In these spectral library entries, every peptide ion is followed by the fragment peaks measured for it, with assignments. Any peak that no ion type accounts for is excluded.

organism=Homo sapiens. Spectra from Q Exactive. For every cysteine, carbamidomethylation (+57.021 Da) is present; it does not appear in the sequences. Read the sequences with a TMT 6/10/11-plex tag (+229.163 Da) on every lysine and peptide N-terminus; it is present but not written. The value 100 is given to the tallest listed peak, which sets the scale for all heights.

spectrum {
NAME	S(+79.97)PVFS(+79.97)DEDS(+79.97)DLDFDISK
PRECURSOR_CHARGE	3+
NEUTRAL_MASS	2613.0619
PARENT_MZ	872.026
Product m/z | intensity | annotation
---: | ---: | ---:
120.081 | 36 | imm(F)
201.124 | 8 | internal IS
229.119 | 5 | internal DL
230.171 | 27 | whole tag
235.108 | 10 | internal DF-CO
263.103 | 9 | internal DF
376.276 | 46 | y1
378.131 | 4 | internal DFD
397.169 | 22 | b1
463.308 | 100 | y2
495.314 | 8 | b3-H3PO4
565.296 | 11 | a3
576.393 | 33 | y3
593.291 | 32 | b3
691.420 | 19 | y4
740.360 | 5 | b4
838.488 | 7 | y5
924.409 | 4 | b6-H3PO4
953.514 | 4 | y6
}
Estimated confidence: very strong

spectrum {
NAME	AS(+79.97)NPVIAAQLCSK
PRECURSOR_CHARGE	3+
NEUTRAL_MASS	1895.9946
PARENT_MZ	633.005
Product m/z | intensity | annotation
---: | ---: | ---:
101.071 | 23 | imm(Q)
133.043 | 8 | imm(C(cam))
230.170 | 64 | whole tag
376.276 | 100 | y1
463.308 | 51 | y2
484.272 | 23 | b3-H3PO4
582.249 | 32 | b3
623.339 | 53 | y3
736.424 | 15 | y4
778.371 | 39 | b5
891.456 | 8 | b6
}
Estimated confidence: very strong